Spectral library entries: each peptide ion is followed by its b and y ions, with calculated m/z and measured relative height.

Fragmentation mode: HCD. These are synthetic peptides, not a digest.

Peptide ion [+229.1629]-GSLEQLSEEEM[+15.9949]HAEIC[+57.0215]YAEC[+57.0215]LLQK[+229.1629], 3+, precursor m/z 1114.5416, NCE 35
(1726.871,160) [y12]
(1526.791,330) [y10]
(1478.688,220) [b11]
(1413.707,519) [y9]
(1331.653,639) [b10]
(1253.676,300) [y8]
(1202.610,320) [b9]
(1090.613,539) [y7]
(1073.568,480) [b8]
(1019.576,410) [y6]
(944.525,270) [b7]
(908.417,360) [b14^2+]
(890.533,260) [y5]
(857.493,519) [b6]
(843.896,170) [b13^2+]
(808.377,300) [b12^2+]
(744.409,549) [b5]
(730.502,130) [y4]
(617.418,410) [y3]
(616.350,240) [b4]
(504.334,569) [y2]
(487.308,250) [b3]
(376.276,999) [y1]
(287.192,110) [b1]

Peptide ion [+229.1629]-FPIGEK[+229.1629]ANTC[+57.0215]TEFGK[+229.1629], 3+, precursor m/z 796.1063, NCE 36
(1256.614,110) [y9]
(1185.577,120) [y8]
(1071.534,130) [y7]
(1006.022,899) [b14^2+]
(1005.540,999) [y14^2+]
(977.511,60) [b13^2+]
(970.487,130) [y6]
(957.014,60) [y13^2+]
(903.977,150) [b12^2+]
(900.472,230) [y12^2+]
(871.961,30) [y11^2+]
(839.455,60) [b11^2+]
(810.456,160) [y5]
(807.440,100) [y10^2+]
(788.932,70) [b10^2+]
(773.440,90) [b5]
(709.408,190) [y4]
(708.916,50) [b9^2+]
(658.392,120) [b8^2+]
(644.397,70) [b4]
(601.371,50) [b7^2+]
(587.375,120) [b3]
(580.366,270) [y3]
(565.852,110) [b6^2+]
(474.291,40) [b2]
(433.297,220) [y2]
(377.239,759) [b1]
(376.276,360) [y1]

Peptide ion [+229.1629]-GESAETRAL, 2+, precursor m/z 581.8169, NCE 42
(804.394,240) [b6]
(747.400,250) [y7]
(703.346,999) [b5]
(660.367,80) [y6]
(574.303,689) [b4]
(503.266,340) [b3]
(480.751,480) [b7^2+]
(460.288,749) [y4]
(416.234,210) [b2]
(359.240,110) [y3]
(287.192,120) [b1]
(203.139,130) [y2]
(132.102,160) [y1]

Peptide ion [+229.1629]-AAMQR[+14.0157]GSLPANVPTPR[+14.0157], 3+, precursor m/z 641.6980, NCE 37
(1122.627,100) [y11]
(1065.605,30) [y10]
(1058.598,30) [b8]
(978.573,40) [y9]
(865.489,390) [y8]
(819.453,140) [b14^2+]
(811.943,90) [y15^2+]
(776.425,40) [y14^2+]
(768.930,40) [b13^2+]
(768.436,80) [y7]
(720.403,529) [b12^2+]
(697.399,100) [y6]
(670.869,999) [b11^2+]
(631.344,120) [b4]
(613.847,160) [b10^2+]
(583.356,70) [y5]
(529.803,190) [b8^2+]
(503.285,110) [b3]
(484.288,340) [y4]
(473.261,70) [b7^2+]
(433.248,70) [y8^2+]
(401.234,60) [b5^2+]
(372.244,90) [b2]
(301.207,80) [b1]
(286.187,100) [y2]
(189.135,190) [y1]

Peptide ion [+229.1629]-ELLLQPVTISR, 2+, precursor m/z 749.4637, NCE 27
(1236.776,30) [b9]
(1139.715,260) [y10]
(1026.631,230) [y9]
(1022.645,90) [b7]
(913.547,380) [y8]
(826.524,899) [b5]
(800.462,430) [y7]
(698.465,599) [b4]
(672.404,819) [y6]
(585.381,719) [b3]
(476.283,110) [y4]
(472.297,679) [b2]
(375.235,70) [y3]
(359.213,999) [b1]
(262.151,120) [y2]
(175.119,410) [y1]